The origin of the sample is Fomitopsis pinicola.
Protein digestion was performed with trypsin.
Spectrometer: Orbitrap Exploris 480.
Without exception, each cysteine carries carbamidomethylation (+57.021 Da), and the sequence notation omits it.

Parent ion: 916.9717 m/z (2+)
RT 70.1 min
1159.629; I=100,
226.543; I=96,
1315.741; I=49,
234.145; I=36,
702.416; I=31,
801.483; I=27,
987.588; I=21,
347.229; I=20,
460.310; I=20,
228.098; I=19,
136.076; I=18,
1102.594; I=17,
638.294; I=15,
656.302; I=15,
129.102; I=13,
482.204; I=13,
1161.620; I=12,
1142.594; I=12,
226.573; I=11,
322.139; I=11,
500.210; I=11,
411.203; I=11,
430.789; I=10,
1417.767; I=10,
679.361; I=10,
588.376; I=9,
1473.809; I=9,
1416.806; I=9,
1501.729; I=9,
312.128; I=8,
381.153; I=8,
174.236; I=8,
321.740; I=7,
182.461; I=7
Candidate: GSTGGGTGVGDSVVNQLLSK
P(correct): 99%
Could also be: none in contention
Modifications: none | Chemical formula: C75H129N23O30 | Precursor mass error: +0.7 ppm | Share of listed intensity explained: 60% | Order not shown by the fragments: G1-G5, G6-T7, G8-V9, S12-V13, S19-K20
Labelled peaks: 129.10 (y1-H2O+); 228.10 (b3-H2O+); 234.15 (y2+); 347.23 (y3+); 460.31 (y4+); 500.21 (b7-H2O+); 588.38 (y5+); 656.30 (b9-H2O+); 702.42 (y6+); 801.48 (y7+); 987.59 (y9+); 1102.59 (y10+); 1142.59 (y11-NH3+); 1159.63 (y11+); 1315.74 (y13+); 1473.81 (y15+)